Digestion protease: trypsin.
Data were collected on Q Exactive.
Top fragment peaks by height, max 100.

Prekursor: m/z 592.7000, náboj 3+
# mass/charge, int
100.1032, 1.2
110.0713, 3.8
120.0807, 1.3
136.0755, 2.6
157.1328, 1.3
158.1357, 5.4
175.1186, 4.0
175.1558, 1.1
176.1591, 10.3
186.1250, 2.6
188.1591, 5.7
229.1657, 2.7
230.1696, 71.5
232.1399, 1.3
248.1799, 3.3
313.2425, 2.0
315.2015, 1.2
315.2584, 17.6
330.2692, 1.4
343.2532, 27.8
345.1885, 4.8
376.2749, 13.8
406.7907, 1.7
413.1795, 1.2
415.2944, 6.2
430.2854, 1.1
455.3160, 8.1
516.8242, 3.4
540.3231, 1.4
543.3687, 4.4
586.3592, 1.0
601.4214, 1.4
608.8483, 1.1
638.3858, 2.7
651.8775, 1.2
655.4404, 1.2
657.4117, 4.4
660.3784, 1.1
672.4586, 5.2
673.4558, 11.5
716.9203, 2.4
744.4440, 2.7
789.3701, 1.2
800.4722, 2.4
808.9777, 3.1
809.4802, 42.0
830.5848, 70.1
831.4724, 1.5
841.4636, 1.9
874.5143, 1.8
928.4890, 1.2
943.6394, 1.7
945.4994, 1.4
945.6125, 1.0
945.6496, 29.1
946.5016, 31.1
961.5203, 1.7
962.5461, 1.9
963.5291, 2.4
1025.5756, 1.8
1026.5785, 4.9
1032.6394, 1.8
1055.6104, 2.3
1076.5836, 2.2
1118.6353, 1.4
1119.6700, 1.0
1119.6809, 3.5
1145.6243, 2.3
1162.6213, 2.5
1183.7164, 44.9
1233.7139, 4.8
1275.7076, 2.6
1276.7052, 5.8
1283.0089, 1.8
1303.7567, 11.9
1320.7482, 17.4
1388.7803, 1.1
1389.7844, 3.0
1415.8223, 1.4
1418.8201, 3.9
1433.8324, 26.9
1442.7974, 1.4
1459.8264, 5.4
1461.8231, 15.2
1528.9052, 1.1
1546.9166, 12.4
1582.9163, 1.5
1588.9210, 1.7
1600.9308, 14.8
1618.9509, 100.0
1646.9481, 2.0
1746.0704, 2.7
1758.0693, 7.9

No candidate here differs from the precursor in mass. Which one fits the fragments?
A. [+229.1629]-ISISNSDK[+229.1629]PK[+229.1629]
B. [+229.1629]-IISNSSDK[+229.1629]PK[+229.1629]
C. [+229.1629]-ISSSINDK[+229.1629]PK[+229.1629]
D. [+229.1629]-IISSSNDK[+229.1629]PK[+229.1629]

Candidate B. Ion matches (b and y): 14 for A, 16 for B, 9 for C and 11 for D.

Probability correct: 99%
Fragment assignments: whole tag (230.1696) | a1 (315.2584) | b1 (343.2532) | y1 (376.2749) | y2-H2O (455.3160) | y5^2 (516.8242) | b3 (543.3687) | y7-NH3^2 (608.8483) | y8-H2O^2 (651.8775) | b4 (657.4117) | b5 (744.4440) | y3 (830.5848) | b6 (831.4724) | b7-H2O (928.4890) | y4 (945.6125) | b7 (946.5016) | y5 (1032.6394) | y6 (1119.6809) | y7 (1233.7139) | b8 (1303.7567) | y8 (1320.7482) | y9-H2O (1415.8223) | y9 (1433.8324)